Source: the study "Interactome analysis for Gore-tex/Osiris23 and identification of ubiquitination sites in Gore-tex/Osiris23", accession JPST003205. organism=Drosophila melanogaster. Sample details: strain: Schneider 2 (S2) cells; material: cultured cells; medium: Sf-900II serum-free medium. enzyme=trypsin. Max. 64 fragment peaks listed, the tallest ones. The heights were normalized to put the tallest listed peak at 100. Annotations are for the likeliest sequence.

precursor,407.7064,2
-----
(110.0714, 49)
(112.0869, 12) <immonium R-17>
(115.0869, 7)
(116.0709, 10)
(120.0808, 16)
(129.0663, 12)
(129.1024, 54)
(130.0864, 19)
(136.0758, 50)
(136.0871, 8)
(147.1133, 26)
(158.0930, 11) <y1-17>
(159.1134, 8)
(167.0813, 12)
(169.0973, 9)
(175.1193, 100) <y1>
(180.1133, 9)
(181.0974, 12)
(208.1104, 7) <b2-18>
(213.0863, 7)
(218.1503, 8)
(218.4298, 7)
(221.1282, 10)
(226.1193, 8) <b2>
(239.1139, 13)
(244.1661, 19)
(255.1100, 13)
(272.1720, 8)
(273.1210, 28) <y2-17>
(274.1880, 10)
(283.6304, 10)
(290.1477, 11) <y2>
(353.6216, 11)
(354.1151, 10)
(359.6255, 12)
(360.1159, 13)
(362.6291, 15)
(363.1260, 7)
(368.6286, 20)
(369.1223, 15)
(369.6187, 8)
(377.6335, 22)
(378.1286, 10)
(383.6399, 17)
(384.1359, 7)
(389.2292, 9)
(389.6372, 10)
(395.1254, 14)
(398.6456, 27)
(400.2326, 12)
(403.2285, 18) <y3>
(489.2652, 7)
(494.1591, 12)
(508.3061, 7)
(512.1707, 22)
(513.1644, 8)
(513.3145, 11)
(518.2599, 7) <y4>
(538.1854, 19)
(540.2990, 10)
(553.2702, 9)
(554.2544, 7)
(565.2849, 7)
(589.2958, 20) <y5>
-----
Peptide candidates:
1. QPADLDR	near certain
Mods: none
Molecular formula: C33H55N11O13
Calculated monoisotopic mass: 813.3981 Da
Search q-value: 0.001
Source protein: LD23375p (ZnT86D, Q9VGS1)
Protein positions: 289-295
Species: Drosophila melanogaster
Neutral mass: 813.398 Da